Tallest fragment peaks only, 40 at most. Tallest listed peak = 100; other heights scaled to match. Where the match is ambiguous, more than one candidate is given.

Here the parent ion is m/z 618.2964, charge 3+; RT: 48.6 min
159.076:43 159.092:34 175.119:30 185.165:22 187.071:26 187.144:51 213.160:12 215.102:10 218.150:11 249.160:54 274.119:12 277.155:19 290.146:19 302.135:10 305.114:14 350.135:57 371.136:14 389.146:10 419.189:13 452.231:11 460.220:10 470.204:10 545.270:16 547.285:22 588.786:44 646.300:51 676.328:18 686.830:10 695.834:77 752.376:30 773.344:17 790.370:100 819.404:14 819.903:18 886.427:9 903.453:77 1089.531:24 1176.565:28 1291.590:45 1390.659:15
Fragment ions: y1 +R (175.119), y2 +D (290.146), y3 +E (419.189), y4 +K (547.285), y5 +E (676.328), y6 +N (790.370), y7 +I (903.453), y7^2 (452.231), y8 +W (1089.531), y8^2 (545.270), y9 +S (1176.565), y9^2 (588.786), y10 +D (1291.590), y10^2 (646.300), y11 +V (1390.659), y11^2 (695.834), y12^2 +I (752.376), b2 +DA (187.071), b3 +Y (350.135), y6-17 (773.344), y7-17 (886.427), y11-18^2 (686.830), a2 (159.076), internal-IV-28 (185.165), internal-IV (213.160), internal-VD (215.102), internal-YI-28 (249.160), internal-SW (274.119), internal-YI (277.155), internal-VDS (302.135), internal-DSW-18 (371.136), internal-DSW (389.146), imm W (159.092)
Rank 1: DAYIVDSWINEKEDR (firm, 99%)
Mods: none
Monoisotopic mass: 1851.8639 Da
Explained intensity: 89%
Backbone bonds with an ion: 13 of 14
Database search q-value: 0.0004

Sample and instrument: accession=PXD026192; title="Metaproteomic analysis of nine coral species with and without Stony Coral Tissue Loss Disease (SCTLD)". Conditions of this sample: organism: Meandrina meandrites; material: coral nubbin (tissue with skeleton). The digest was prepared with trypsin. The peptides were measured on Orbitrap Fusion Lumos.